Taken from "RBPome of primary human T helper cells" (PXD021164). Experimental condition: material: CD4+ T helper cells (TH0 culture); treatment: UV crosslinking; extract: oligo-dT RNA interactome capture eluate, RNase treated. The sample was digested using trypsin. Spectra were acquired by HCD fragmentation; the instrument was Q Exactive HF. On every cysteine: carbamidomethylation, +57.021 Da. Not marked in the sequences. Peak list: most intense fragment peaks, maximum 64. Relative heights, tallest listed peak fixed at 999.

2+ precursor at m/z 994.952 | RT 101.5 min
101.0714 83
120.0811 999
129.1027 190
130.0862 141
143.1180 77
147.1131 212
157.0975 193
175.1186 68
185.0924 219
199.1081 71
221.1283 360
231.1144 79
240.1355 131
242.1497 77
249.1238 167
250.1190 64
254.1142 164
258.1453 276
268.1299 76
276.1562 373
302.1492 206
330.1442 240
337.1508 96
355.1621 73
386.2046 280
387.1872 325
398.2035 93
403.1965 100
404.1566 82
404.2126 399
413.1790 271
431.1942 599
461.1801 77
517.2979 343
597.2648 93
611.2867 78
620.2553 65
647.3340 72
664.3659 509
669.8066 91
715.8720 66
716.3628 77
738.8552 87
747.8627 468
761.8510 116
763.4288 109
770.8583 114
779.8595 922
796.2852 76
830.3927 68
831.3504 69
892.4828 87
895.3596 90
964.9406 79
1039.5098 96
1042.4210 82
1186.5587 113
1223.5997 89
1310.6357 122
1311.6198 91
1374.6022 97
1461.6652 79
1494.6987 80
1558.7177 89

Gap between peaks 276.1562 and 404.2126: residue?
With a residue mass of 128.0586, glutamine (Q) matches the gap of 128.0564.

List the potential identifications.
(-17.03)-QAFTPSSTM(+15.99)M(+15.99)EVFLQEK
Confidence: firm
Other possibilities: -

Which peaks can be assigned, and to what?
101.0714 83 Q immonium
120.0811 999 F immonium
129.1027 190 y1-H2O
130.0862 141 y1-NH3
143.1180 77 none
147.1131 212 y1
157.0975 193 internal PS-CO
175.1186 68 none
185.0924 219 internal PS
199.1081 71 internal TP
221.1283 360 internal FT-CO
231.1144 79 internal FT-H2O
240.1355 131 none
242.1497 77 internal LQ
249.1238 167 internal FT
250.1190 64 none
254.1142 164 none
258.1453 276 y2-H2O
268.1299 76 none
276.1562 373 y2
302.1492 206 a3
330.1442 240 b3
337.1508 96 none
355.1621 73 none
386.2046 280 y3-H2O
387.1872 325 y3-NH3
398.2035 93 none
403.1965 100 a4
404.1566 82 none
404.2126 399 y3
413.1790 271 b4-H2O
431.1942 599 b4
461.1801 77 none
517.2979 343 y4
597.2648 93 b6-H2O
611.2867 78 none
620.2553 65 none
647.3340 72 y5-NH3
664.3659 509 y5
669.8066 91 none
715.8720 66 none
716.3628 77 none
738.8552 87 none
747.8627 468 y13-CH4SO 2+
761.8510 116 none
763.4288 109 y6
770.8583 114 y13-H2O 2+
779.8595 922 y13 2+
796.2852 76 none
830.3927 68 y14 2+
831.3504 69 none
892.4828 87 y7
895.3596 90 none
964.9406 79 none
1039.5098 96 y8
1042.4210 82 none
1186.5587 113 y9
1223.5997 89 y10-CH4SO
1310.6357 122 y11-CH4SO
1311.6198 91 none
1374.6022 97 none
1461.6652 79 y12
1494.6987 80 none
1558.7177 89 y13

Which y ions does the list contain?
y1, y2, y3, y4, y5, y6, y7, y8, y9, y12, y13 and y14.

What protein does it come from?
Ubiquitin-associated protein 2-like (UBAP2L, Q14157), residues 422 to 438.

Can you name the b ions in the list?
b3 and b4.